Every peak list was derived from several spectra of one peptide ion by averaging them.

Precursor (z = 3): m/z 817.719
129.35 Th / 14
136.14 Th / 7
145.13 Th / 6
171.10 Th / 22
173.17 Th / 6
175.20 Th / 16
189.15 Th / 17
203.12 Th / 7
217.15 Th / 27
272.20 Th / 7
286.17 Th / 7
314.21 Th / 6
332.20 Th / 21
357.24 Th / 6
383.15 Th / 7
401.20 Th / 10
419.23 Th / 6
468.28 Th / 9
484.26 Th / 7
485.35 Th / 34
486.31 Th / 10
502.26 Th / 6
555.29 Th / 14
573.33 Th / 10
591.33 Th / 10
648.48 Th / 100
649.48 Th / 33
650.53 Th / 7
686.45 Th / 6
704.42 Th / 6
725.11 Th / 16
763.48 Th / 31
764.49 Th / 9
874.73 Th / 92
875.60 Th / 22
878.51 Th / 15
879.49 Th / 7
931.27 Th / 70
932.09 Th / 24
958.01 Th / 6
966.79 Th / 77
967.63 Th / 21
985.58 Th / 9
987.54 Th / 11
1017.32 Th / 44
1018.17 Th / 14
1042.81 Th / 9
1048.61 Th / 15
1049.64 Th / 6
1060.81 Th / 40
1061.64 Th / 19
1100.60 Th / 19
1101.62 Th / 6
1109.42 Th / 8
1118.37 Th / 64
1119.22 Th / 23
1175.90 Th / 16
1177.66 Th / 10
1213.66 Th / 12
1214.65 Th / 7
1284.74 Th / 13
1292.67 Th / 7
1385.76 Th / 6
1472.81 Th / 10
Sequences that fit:
  TDDSTAIIWRDEGLDDYPVNR (99%)
Elemental formula: C105H159N29O39
Explained intensity: 73%
Fragment ions:
129.35 Th / 14 ?
136.14 Th / 7 imm(Y)
145.13 Th / 6 y2²⁺
171.10 Th / 22 ?
173.17 Th / 6 ?
175.20 Th / 16 y1
189.15 Th / 17 a2
203.12 Th / 7 ?
217.15 Th / 27 b2
272.20 Th / 7 y2-NH3
286.17 Th / 7 ?
314.21 Th / 6 b3-H2O
332.20 Th / 21 b3
357.24 Th / 6 ?
383.15 Th / 7 ?
401.20 Th / 10 b4-H2O
419.23 Th / 6 b4
468.28 Th / 9 y4-NH3
484.26 Th / 7 ?
485.35 Th / 34 y4
486.31 Th / 10 y4 M+1
502.26 Th / 6 b5-H2O
555.29 Th / 14 ?
573.33 Th / 10 b6-H2O
591.33 Th / 10 b6
648.48 Th / 100 y5
649.48 Th / 33 y5 M+1
650.53 Th / 7 ?
686.45 Th / 6 b7-H2O
704.42 Th / 6 b7
725.11 Th / 16 y12²⁺
763.48 Th / 31 y6
764.49 Th / 9 y6 M+1
874.73 Th / 92 y14²⁺
875.60 Th / 22 ?
878.51 Th / 15 y7
879.49 Th / 7 y7 M+1
931.27 Th / 70 y15²⁺
932.09 Th / 24 ?
958.01 Th / 6 ?
966.79 Th / 77 y16²⁺
967.63 Th / 21 ?
985.58 Th / 9 b9-H2O
987.54 Th / 11 ?
1017.32 Th / 44 y17²⁺
1018.17 Th / 14 ?
1042.81 Th / 9 ?
1048.61 Th / 15 y9
1049.64 Th / 6 y9 M+1
1060.81 Th / 40 y18²⁺
1061.64 Th / 19 ?
1100.60 Th / 19 ?
1101.62 Th / 6 ?
1109.42 Th / 8 ?
1118.37 Th / 64 y19²⁺
1119.22 Th / 23 ?
1175.90 Th / 16 y20²⁺
1177.66 Th / 10 y10
1213.66 Th / 12 ?
1214.65 Th / 7 ?
1284.74 Th / 13 ?
1292.67 Th / 7 y11
1385.76 Th / 6 b12-H2O
1472.81 Th / 10 ?

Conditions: Origin (species): Zea mays. Fragmentation method: HCD. Fragment tolerance: 0.5 m/z.